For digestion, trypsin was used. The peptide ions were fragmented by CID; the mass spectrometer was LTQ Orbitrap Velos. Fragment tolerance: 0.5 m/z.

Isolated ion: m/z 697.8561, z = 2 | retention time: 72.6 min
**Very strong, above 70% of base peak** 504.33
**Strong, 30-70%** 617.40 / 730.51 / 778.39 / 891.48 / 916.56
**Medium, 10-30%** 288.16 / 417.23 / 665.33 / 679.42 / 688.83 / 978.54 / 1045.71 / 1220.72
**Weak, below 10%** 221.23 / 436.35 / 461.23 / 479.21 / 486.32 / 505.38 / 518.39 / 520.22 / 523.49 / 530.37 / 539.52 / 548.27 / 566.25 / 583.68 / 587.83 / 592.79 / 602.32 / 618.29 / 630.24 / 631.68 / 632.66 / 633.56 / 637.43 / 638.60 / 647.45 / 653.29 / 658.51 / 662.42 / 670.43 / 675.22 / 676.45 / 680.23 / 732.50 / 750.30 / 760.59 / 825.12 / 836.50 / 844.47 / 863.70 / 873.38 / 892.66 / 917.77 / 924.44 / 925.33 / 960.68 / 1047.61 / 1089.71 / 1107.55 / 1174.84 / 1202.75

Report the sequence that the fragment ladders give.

Precursor m/z 697.8561 at 2+ works out to 1393.698 Da neutral mass.

The y series is read from the C-terminus and starts from water plus a proton (19.018):
y2 288.16: +269.14 = perhaps L/I + R (order unknown)
y3 417.23: +129.07 = E
y4 504.33: +87.10 = S
y5 617.40: +113.07 = L/I
y6 730.51: +113.11 = L/I
y7 916.56: +186.05 = W
y8 1045.71: +129.15 = E
MH+ - last y ion: 348.99 = perhaps W + Y (order unknown)

The b series is read from the N-terminus and starts from a proton (1.007):
b2 221.23: +220.22 = perhaps G + Y (order unknown)
b4 479.21: +257.98 = a gap consistent with E + E
b5 665.33: +186.12 = W
b6 778.39: +113.06 = L/I
b7 891.48: +113.09 = L/I
b8 978.54: +87.06 = S
b9 1107.55: +129.01 = E
b10 1220.72: +113.17 = L/I
Whole peptide (MH+, less water) minus the last b ion: 155.97 = R

From b 221.23, y 1045.71 and the neutral mass: 128.77 = E

What the steps support is [gap 220.22]EEWLLSELR; they leave the rest open. L is written for L/I.

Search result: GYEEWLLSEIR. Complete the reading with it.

GY accounts for the 220.22 gap (calc. 220.085).
Whole peptide: calculated 1393.688 Da, measured 1393.698.

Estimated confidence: confident, 99%
Interpreted peaks:
b2 221.23
y2 288.16
y3 417.23
b4-H2O 461.23
b4 479.21
y4-H2O 486.32
y4 504.33
y4 iso1 505.38
y8++ 523.49
y9++ 587.83
y5 617.40
y5 iso1 618.29
b5 665.33
p-H2O++ 688.83
y6 730.51
b6 778.39
b7-H2O 873.38
b7 891.48
b7 iso1 892.66
y7 916.56
b8 978.54
y8 1045.71
b9 1107.55
b10-H2O 1202.75
b10 1220.72